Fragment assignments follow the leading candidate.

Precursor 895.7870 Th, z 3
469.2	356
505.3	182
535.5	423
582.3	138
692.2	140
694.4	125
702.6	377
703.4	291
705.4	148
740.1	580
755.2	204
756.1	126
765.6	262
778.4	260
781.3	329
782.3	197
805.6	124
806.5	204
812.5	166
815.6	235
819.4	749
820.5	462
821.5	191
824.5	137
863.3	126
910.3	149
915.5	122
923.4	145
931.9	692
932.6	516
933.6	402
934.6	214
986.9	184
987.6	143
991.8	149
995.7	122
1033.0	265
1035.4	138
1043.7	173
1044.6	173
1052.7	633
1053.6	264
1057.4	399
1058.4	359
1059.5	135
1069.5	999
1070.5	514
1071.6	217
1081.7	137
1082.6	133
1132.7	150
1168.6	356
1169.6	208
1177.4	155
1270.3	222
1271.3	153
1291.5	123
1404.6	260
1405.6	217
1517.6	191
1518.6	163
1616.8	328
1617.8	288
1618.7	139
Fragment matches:
m/z 505.3: y4
m/z 705.4: y6 +TV
m/z 819.4: y7 +N
m/z 932.6: y8 +L
m/z 1069.5: y9 +H
m/z 535.5: y9^2+
m/z 1168.6: y10 +V
m/z 755.2: y13^2+ +NLL
m/z 812.5: y14^2+ +D
m/z 931.9: y16^2+ +TH
m/z 995.7: y17^2+ +Q
m/z 1052.7: y18^2+ +N
m/z 740.1: y19^3+ +L
m/z 469.2: b4
m/z 582.3: b5 +L
m/z 824.5: b7 +NQ
m/z 1177.4: b10 +THD
m/z 1291.5: b11 +N
m/z 1404.6: b12 +L
m/z 1517.6: b13 +L
m/z 1616.8: b14 +V
m/z 1270.3: b22^2+
m/z 915.5: y8-17
m/z 1132.7: b20-18^2+
m/z 1033.0: b18-17^2+ or b18-18^2+
m/z 820.5: y7 13C
m/z 1070.5: y9 13C
m/z 1169.6: y10 13C
m/z 1405.6: b12 13C
m/z 1518.6: b13 13C
m/z 1617.8: b14 13C
First choice: [Gln->pyro-Glu]-QLEDLNQTHDNLLVHLNTVTQEK - 99%
Formula: C115H185N33O41
Mass error: -0.5 ppm
Matched intensity: 60%
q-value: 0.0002
Taxon: Trypanosoma cruzi
Neutral mass: 2684.339 Da

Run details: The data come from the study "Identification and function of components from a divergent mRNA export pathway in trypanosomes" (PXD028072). This sample is of Trypanosoma cruzi Dm28c origin. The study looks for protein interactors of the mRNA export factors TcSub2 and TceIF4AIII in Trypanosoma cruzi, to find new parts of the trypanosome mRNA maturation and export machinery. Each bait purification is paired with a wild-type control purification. Sample conditions: strain: Dm28c; genotype: wild type. Digestion enzyme: trypsin. Mass spectrometer used: LTQ Orbitrap XL ETD. The fragment scans are low resolution (about ±0.5 m/z).